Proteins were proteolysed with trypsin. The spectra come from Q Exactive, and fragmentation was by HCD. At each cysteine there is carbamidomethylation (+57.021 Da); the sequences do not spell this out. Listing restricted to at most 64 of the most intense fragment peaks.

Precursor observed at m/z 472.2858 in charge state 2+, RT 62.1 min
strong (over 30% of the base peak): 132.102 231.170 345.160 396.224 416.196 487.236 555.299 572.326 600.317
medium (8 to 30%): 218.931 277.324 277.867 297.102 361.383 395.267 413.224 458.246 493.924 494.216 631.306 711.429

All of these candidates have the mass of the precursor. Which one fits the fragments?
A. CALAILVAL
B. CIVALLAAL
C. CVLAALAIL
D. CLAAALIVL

Option D: CLAAALIVL. Ion types: b and y; matched: 3 for A, 1 for B, 1 for C and 6 for D.

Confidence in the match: 99%
Peak identities: 132.102 = y1, 231.170 = y2, 345.160 = b3, 416.196 = b4, 487.236 = b5, 600.317 = b6, 572.326 = a6